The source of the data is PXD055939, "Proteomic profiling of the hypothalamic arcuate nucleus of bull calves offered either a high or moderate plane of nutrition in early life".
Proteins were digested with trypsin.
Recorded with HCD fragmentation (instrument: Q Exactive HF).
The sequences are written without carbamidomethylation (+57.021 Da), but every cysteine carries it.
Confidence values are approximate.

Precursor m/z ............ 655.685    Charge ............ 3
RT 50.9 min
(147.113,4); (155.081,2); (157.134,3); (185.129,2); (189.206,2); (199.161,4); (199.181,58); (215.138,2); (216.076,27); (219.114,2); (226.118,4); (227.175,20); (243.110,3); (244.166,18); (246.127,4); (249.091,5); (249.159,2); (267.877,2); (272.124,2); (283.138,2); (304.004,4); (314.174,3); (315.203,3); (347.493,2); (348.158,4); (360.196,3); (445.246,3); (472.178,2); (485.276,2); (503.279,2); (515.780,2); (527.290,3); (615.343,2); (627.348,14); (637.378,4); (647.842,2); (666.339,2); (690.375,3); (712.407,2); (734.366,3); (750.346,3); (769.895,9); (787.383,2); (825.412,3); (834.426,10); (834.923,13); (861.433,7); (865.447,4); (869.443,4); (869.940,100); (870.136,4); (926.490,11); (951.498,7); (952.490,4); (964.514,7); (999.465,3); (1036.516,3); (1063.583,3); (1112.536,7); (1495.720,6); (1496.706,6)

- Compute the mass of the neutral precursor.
  By the relation M = (m/z − 1.00728) × 3, M is 1964.033 Da.

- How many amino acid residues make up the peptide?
  Peptide length = 18 residues.

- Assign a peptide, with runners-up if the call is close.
  IIAEALRQAENEPQSAPK
Posterior probability: 99%
Alternative assignments: none in contention

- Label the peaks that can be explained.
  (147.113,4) [y1+]; (155.081,2) [n/a]; (157.134,3) [int. IA-CO]; (185.129,2) [int. IA]; (189.206,2) [n/a]; (199.161,4) [n/a]; (199.181,58) [a2+]; (215.138,2) [n/a]; (216.076,27) [n/a]; (219.114,2) [n/a]; (226.118,4) [int. PQ]; (227.175,20) [b2+]; (243.110,3) [n/a]; (244.166,18) [y2+]; (246.127,4) [n/a]; (249.091,5) [n/a]; (249.159,2) [n/a]; (267.877,2) [n/a]; (272.124,2) [int. AEA]; (283.138,2) [n/a]; (304.004,4) [n/a]; (314.174,3) [y6++]; (315.203,3) [y3+]; (347.493,2) [n/a]; (348.158,4) [n/a]; (360.196,3) [n/a]; (445.246,3) [n/a]; (472.178,2) [n/a]; (485.276,2) [n/a]; (503.279,2) [n/a]; (515.780,2) [n/a]; (527.290,3) [n/a]; (615.343,2) [n/a]; (627.348,14) [y6+]; (637.378,4) [n/a]; (647.842,2) [n/a]; (666.339,2) [n/a]; (690.375,3) [n/a]; (712.407,2) [n/a]; (734.366,3) [n/a]; (750.346,3) [n/a]; (769.895,9) [y14++]; (787.383,2) [n/a]; (825.412,3) [y15-H2O++]; (834.426,10) [y15++]; (834.923,13) [y15++ isotope]; (861.433,7) [b16++]; (865.447,4) [n/a]; (869.443,4) [n/a]; (869.940,100) [y16++]; (870.136,4) [n/a]; (926.490,11) [y17++]; (951.498,7) [n/a]; (952.490,4) [n/a]; (964.514,7) [n/a]; (999.465,3) [y9+]; (1036.516,3) [n/a]; (1063.583,3) [n/a]; (1112.536,7) [n/a]; (1495.720,6) [n/a]; (1496.706,6) [n/a]

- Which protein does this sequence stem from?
  Secretogranin-2 (SCG2, P20616), residues 112 to 129.

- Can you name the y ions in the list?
  y1, y2, y3, y6, y9, y14, y15, y16 and y17.